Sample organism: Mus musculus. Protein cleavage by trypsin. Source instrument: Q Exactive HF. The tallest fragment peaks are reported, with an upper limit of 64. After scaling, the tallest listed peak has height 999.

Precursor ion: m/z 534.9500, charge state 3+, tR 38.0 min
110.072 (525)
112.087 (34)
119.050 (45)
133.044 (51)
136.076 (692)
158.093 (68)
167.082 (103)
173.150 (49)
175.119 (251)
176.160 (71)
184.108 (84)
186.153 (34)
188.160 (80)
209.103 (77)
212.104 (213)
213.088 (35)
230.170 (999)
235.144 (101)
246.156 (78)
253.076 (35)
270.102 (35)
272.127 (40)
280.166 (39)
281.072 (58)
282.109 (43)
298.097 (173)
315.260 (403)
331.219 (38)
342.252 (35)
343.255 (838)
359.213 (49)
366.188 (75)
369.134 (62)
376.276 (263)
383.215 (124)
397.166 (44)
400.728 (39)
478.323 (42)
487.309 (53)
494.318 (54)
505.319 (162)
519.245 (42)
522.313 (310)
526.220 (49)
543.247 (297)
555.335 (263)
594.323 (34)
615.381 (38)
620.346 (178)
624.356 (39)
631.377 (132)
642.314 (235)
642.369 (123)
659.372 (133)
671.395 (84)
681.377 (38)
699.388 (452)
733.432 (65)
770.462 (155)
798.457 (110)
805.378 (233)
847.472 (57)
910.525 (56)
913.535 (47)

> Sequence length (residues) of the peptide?
Number of residues: 12.

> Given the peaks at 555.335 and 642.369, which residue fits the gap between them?
Subtraction gives 87.034, which matches the residue mass of serine (S) (87.032).

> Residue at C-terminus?
Arginine, i.e. R.

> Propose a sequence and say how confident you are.
[TMT6plex]-LPDSGVYVC[Carbamidomethyl]HAR - 99%

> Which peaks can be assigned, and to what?
110.07 (imm H), 112.09 (imm R-NH3), 133.04 (imm C(cam)), 136.08 (imm Y), 158.09 (y1-NH3), 175.12 (y1), 209.10 (HA internal), 213.09 (PD internal), 230.17 (whole tag), 246.16 (y2), 270.10 (C[Carbamidomethyl]H-CO internal), 272.13 (y4++), 298.10 (C[Carbamidomethyl]H internal), 315.26 (a1), 343.26 (b1), 366.19 (y3-NH3), 369.13 (C[Carbamidomethyl]HA internal), 383.22 (y3), 397.17 (VC[Carbamidomethyl]H internal), 526.22 (y4-NH3), 543.25 (y4), 555.34 (b3), 624.36 (b4-H2O), 642.31 (y5), 642.37 (b4), 671.40 (a5), 681.38 (b5-H2O), 699.39 (b5), 770.46 (a6), 798.46 (b6), 805.38 (y6)

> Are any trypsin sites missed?
No site was missed.

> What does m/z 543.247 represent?
mz=543.247; ion=y4; description=the last 4 residues (CHAR), charge 1+